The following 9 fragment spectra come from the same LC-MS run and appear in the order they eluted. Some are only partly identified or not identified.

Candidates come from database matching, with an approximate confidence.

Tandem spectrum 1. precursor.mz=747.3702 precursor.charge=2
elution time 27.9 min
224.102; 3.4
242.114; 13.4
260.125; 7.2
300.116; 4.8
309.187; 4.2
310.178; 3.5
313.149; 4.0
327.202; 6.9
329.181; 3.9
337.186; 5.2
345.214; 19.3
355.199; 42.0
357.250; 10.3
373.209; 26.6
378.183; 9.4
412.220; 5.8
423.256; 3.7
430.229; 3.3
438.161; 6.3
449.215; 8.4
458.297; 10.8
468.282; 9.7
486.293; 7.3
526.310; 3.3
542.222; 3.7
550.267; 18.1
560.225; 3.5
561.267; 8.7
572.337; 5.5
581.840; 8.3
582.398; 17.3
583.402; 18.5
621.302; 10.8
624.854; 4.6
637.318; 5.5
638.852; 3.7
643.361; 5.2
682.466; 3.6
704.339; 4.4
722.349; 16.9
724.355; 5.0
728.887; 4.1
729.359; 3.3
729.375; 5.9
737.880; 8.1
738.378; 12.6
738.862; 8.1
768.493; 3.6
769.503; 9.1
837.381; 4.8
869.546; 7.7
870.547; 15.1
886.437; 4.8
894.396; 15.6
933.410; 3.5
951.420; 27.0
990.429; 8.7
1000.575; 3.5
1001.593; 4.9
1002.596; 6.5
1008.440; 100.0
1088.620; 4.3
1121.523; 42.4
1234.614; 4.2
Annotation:
378.183	y3 +C[Carbamidomethyl]AK
449.215	y4 +A
550.267	y5 +T
621.302	y6 +A
722.349	y7 +T
837.381	y8 +D
894.396	y9 +G
951.420	y10 +G
1008.440	y11 +G
1121.523	y12 +I
561.267	y12++
1234.614	y13 +I
260.125	b3 +GTT
373.209	b4 +I
486.293	b5 +I
704.339	y7-H2O
933.410	y10-H2O
990.429	y11-H2O
242.114	b3-H2O
355.199	b4-H2O
468.282	b5-H2O
345.214	a4
458.297	a5
738.862	precursor-NH3++
ID: GTTIIGGGDTATAC[Carbamidomethyl]AK
Match probability: 0.99
Alternatives: n/a
Modifications: carbamidomethylation on C14
Chemical formula: C60H104N18O24S
Intensity explained: 63%
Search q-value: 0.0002
Measured neutral mass: 1492.726 Da

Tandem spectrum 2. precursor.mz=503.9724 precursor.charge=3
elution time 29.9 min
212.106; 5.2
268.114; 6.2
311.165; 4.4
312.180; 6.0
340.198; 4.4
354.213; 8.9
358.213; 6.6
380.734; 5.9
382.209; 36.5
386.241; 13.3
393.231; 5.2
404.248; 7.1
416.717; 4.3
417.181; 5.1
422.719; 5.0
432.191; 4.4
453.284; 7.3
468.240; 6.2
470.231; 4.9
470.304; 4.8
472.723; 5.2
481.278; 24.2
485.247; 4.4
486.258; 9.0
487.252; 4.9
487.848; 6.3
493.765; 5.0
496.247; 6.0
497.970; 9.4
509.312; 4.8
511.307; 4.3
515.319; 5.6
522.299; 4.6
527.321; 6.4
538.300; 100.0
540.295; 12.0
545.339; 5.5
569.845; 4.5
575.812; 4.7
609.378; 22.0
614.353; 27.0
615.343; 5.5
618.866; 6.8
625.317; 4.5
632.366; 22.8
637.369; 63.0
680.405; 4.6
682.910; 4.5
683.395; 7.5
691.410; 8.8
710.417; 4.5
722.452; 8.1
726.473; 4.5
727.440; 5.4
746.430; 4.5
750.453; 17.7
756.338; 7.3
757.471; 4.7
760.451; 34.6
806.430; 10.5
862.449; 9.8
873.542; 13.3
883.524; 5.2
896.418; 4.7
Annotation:
404.248	y3 +EKK
632.366	y5 +EV
760.451	y6 +K
380.734	y6++
873.542	y7 +I
515.319	y9++ +GV
212.106	b2 +QT[Dehydrated]
382.209	b4 +VA
481.278	b5 +V
538.300	b6 +G
637.369	b7 +V
750.453	b8 +I
386.241	y3-H2O
614.353	y5-H2O
615.343	y5-NH3
682.910	y13-NH3++
354.213	a4
453.284	a5
497.970	precursor-H2O+++
486.258	int. KEVE
ID: QT[Dehydrated]VAVGVIKEVEKK
Match probability: 0.80
Alternatives: anything else (0.20)
Measured neutral mass: 1508.895 Da

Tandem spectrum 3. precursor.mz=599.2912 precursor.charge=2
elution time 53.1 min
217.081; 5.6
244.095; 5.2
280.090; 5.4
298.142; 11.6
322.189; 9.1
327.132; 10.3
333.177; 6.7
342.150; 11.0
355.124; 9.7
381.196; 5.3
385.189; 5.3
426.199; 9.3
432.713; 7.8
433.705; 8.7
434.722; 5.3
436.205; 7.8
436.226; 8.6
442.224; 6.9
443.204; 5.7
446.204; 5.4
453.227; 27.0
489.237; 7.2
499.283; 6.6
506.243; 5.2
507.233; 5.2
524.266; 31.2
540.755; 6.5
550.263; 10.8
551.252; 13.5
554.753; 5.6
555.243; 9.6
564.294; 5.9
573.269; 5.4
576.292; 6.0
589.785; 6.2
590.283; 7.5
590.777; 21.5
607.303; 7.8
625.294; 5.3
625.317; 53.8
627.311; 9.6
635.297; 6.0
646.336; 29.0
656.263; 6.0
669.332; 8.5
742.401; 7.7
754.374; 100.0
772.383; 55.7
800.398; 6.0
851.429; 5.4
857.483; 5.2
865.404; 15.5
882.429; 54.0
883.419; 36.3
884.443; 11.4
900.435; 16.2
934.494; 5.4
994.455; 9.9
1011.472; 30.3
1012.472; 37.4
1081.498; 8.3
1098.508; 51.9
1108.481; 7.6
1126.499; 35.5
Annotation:
322.189	y2 +FR
453.227	y3 +M
524.266	y4 +A
625.317	y5 +T
772.383	y6 +F
900.435	y7 +Q
1011.472	y8 +E[Dehydrated]
506.243	y8++
1098.508	y9 +S
298.142	b3 +VSE[Dehydrated]
426.199	b4 +Q
573.269	b5 +F
436.205	y3-NH3
507.233	y4-NH3
607.303	y5-H2O
754.374	y6-H2O
882.429	y7-H2O
883.419	y7-NH3
994.455	y8-NH3
1081.498	y9-NH3
540.755	y9-H2O++
590.283	precursor-H2O++
590.777	precursor-NH3++
327.132	int. SE[Dehydrated]Q
1012.472	y8 isotope
ID: VSE[Dehydrated]QFTAMFR
Match probability: 0.75
Alternatives: VS[Dehydrated]EQFTAMFR (0.05); anything else (0.20)
Positional isomers that this scan does not fully resolve.
Measured neutral mass: 1196.568 Da

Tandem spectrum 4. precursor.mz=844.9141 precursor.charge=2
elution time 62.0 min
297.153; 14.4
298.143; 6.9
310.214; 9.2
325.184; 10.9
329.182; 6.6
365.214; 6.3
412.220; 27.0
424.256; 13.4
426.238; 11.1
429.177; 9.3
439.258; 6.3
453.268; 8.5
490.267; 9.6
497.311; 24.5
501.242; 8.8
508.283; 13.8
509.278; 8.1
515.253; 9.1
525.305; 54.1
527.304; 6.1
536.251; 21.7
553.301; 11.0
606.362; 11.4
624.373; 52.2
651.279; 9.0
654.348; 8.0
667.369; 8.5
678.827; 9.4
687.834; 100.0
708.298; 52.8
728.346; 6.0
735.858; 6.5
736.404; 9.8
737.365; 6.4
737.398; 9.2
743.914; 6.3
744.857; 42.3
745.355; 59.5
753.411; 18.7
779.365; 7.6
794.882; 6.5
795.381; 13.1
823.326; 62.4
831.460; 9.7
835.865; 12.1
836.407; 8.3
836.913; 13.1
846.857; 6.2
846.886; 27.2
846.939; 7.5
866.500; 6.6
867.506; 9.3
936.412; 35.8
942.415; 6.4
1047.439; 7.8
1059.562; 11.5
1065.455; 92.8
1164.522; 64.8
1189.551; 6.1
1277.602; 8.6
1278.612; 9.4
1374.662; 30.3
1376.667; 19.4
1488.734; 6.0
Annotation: no ion series assigned
ID: unassigned
Measured neutral mass: 1687.814 Da

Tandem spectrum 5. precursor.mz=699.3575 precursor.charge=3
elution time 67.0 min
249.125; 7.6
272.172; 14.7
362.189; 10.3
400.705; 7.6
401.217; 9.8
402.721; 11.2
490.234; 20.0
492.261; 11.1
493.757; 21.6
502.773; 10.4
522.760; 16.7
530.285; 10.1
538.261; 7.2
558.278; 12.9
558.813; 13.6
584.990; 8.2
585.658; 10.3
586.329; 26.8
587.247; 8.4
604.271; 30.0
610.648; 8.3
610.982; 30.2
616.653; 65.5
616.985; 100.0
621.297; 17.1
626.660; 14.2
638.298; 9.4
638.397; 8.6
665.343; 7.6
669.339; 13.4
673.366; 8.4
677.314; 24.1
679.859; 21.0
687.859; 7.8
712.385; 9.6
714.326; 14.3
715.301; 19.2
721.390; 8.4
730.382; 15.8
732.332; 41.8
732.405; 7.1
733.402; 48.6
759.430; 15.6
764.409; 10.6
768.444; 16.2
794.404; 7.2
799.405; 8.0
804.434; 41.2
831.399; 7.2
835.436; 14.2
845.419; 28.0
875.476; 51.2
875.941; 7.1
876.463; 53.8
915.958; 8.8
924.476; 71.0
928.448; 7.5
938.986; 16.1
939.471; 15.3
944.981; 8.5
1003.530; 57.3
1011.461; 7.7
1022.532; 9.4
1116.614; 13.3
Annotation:
272.172	y2 +PR
401.217	y3 +E
586.329	y4 +K[Carbamidomethyl]
733.402	y5 +F
804.434	y6 +A
402.721	y6++
875.476	y7 +A
1003.530	y8 +Q
1116.614	y9 +I
558.813	y9++
679.859	y11++ +NQ
730.382	y12++ +T
875.941	y15++ +GSF
924.476	y16++ +P
616.653	y16+++
249.125	b2 +FT
490.234	b5 +PGS
493.757	y8-NH3++
721.390	y12-H2O++
915.958	y16-NH3++
604.271	int. PGSFTN
616.985	y16+++ isotope
ID: FTPGSFTNQIQAAFK[Carbamidomethyl]EPR
Match probability: 0.90
Alternatives: n/a
Modifications: carbamidomethylation on K15
Chemical formula: C95H142N26O28
Intensity explained: 53%
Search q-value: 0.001
Measured neutral mass: 2095.051 Da

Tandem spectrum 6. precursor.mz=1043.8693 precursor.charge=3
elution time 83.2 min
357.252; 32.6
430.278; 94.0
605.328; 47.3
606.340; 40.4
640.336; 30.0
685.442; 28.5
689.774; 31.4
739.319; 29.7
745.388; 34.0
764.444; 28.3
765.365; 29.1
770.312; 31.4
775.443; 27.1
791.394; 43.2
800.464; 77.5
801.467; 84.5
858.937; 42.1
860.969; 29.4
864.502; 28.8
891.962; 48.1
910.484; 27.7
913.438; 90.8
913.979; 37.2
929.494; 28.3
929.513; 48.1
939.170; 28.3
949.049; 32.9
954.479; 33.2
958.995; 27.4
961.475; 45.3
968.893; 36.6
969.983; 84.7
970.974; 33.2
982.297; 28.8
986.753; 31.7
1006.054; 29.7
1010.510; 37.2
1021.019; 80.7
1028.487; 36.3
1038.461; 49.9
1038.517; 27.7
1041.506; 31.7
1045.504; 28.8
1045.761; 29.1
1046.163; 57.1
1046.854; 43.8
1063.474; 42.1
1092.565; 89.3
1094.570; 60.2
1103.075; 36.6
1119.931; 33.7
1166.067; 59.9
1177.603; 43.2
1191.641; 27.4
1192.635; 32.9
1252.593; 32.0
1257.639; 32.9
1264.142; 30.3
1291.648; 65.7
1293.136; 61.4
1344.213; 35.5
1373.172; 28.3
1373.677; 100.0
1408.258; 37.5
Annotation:
430.278	y4
685.442	y7 +GVV
800.464	y8 +N[Deamidated]
929.513	y9 +E
1092.565	y10 +Y
1191.641	y11 +V
858.937	y16++
1291.648	y24++
1373.172	y25++ +Y
605.328	b6
791.394	b15++
913.438	b17++ +DE
969.983	b18++ +I
913.979	y17-H2O++
745.388	b8-H2O
961.475	b18-NH3++
1010.510	b19-H2O++
1192.635	y11 isotope
ID: LSAIYGGTYMLDKPADEIVYEN[Deamidated]GVVVGVR
Match probability: 0.90
Alternatives: n/a
Modifications: deamidation on N22
Chemical formula: C141H221N33O45S
Intensity explained: 35%
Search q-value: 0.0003
Measured neutral mass: 3128.586 Da

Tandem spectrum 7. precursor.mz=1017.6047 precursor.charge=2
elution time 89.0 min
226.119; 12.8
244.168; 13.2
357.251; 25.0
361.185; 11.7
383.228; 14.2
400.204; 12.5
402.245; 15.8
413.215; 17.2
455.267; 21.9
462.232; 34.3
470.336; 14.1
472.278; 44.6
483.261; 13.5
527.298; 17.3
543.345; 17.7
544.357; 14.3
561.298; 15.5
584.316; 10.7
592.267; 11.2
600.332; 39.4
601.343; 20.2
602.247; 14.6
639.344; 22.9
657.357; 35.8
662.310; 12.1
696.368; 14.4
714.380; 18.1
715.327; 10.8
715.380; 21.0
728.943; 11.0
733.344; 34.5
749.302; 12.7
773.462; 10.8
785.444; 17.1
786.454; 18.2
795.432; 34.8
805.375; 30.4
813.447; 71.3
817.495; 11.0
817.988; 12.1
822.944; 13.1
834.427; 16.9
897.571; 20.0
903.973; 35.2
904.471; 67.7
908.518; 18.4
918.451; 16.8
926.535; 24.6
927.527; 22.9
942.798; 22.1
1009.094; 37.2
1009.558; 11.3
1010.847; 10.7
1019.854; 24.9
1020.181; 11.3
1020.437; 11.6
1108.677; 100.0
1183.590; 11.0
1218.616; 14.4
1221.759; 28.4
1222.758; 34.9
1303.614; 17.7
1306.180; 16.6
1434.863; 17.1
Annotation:
244.168	y2 +PK
357.251	y3 +L
470.336	y4 +L
897.571	y8
1108.677	y10 +PN
1221.759	y11 +L
1434.863	y14 +GGV
817.495	y16++ +AQ
472.278	b5
600.332	b6 +Q
657.357	b7 +G
714.380	b8 +G
813.447	b9 +V
926.535	b10 +L
773.462	y15-NH3++
383.228	b4-H2O
639.344	b7-H2O
696.368	b8-H2O
795.432	b9-H2O
908.518	b10-H2O
1009.094	precursor-NH3++
1222.758	y11 isotope
ID: SVTIAQGGVLPNINSLLLPK
Match probability: 0.99
Alternatives: n/a
Modifications: none
Chemical formula: C92H160N24O27
Intensity explained: 46%
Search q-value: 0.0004
Measured neutral mass: 2033.195 Da

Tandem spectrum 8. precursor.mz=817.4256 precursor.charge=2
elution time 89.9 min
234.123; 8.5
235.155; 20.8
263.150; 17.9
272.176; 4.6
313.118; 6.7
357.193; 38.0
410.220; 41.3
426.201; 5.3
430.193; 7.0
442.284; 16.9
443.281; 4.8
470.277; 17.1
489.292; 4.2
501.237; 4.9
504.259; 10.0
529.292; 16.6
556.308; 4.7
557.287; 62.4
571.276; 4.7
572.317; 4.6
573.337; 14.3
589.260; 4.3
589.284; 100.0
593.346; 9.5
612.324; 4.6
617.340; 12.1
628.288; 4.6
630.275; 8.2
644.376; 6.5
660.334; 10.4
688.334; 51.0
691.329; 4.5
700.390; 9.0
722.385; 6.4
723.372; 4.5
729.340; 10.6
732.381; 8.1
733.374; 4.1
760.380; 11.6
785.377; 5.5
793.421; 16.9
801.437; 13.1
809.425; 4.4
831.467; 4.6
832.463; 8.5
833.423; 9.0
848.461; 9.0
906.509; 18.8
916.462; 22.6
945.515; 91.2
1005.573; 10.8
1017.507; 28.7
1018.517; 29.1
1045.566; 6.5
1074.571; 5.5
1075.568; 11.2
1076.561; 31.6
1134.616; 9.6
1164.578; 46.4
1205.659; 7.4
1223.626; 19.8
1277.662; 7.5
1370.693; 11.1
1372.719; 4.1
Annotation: no ion series assigned
ID: none found
Measured neutral mass: 1632.837 Da

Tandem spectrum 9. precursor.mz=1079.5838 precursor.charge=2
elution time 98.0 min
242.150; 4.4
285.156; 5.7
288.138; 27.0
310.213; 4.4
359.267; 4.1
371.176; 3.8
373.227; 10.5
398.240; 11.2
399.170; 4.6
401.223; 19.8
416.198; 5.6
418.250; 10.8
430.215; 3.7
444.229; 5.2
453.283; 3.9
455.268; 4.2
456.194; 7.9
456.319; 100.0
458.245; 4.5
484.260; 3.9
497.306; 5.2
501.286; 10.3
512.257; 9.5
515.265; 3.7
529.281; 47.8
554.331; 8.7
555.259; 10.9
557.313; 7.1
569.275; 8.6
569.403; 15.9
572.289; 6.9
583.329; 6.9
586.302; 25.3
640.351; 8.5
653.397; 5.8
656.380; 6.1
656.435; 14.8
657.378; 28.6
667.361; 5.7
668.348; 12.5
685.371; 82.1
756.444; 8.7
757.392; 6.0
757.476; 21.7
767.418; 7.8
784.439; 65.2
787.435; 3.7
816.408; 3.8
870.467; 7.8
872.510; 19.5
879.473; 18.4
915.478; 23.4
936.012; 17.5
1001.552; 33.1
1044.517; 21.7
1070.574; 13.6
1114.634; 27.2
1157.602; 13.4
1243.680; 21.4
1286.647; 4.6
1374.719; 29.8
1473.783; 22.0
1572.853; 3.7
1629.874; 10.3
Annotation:
359.267	y3 +LVK
456.319	y4 +P
569.403	y5 +L
656.435	y6 +S
757.476	y7 +T
872.510	y8 +D
1001.552	y9 +E
1114.634	y10 +I
1243.680	y11 +E
1374.719	y12 +M
1473.783	y13 +V
1572.853	y14 +V
1629.874	y15 +G
879.473	y16++ +Q
936.012	y17++ +L
288.138	b3 +MGV
401.223	b4 +L
529.281	b5 +Q
586.302	b6 +G
685.371	b7 +V
784.439	b8 +V
915.478	b9 +M
1044.517	b10 +E
1157.602	b11 +I
1286.647	b12 +E
870.467	y16-H2O++
512.257	b5-NH3
569.275	b6-NH3
667.361	b7-H2O
668.348	b7-NH3
767.418	b8-NH3
373.227	a4
501.286	a5
657.378	a7
756.444	a8
1070.574	precursor-H2O++
242.150	int. LQ
285.156	int. QGV
310.213	int. PLV
398.240	int. GVLQ
ID: MGVLQGVVMEIEDTSLPLVK
Match probability: 0.99
Alternatives: n/a
Modifications: none
Chemical formula: C95H164N22O30S2
Intensity explained: 86%
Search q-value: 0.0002
Measured neutral mass: 2157.153 Da

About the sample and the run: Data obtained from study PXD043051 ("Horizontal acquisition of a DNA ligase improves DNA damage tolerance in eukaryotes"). The biological material was derived from Adineta vaga. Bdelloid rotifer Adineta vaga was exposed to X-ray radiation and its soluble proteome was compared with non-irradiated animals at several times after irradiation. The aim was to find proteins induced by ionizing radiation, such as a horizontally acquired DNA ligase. Sample conditions: material: whole animal soluble protein extract. Peptides were produced with trypsin as the protease. Instrument of acquisition: timsTOF Pro.